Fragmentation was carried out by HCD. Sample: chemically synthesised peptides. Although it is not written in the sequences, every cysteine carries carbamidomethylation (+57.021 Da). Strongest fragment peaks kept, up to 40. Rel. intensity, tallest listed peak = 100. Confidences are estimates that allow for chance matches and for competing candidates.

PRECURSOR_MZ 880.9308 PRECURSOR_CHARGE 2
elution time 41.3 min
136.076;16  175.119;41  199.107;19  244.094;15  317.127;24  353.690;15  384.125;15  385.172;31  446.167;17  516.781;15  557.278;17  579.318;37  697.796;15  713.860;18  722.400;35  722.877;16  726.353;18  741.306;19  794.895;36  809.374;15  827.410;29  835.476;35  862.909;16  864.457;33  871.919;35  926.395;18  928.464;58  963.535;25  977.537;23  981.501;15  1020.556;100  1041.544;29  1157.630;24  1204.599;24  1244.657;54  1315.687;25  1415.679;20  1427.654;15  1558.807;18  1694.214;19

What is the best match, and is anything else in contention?
AMNEASHGQLGMLVFR
Chance of being right: 0.99

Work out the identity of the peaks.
[(175.119, "y1"), (722.400, "y6"), (835.476, "y7"), (963.535, "y8"), (1020.556, "y9"), (1157.630, "y10"), (579.318, "y10²⁺"), (1244.657, "y11"), (1315.687, "y12"), (722.877, "y13²⁺"), (1558.807, "y14"), (317.127, "b3"), (446.167, "b4"), (741.306, "b7"), (926.395, "b9"), (713.860, "y13-H2O²⁺"), (871.919, "prec-H2O²⁺"), (244.094, "internal-NE")]

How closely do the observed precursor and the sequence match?
With a calculated m/z of 880.9322, the error comes to -1.6 ppm.

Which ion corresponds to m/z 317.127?
You are looking at b3 at m/z 317.127, which corresponds to the first 3 residues (AMN), charge 1+.

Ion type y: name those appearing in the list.
y1, y6, y7, y8, y9, y10, y11, y12, y13 and y14.

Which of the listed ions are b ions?
b3, b4, b7 and b9.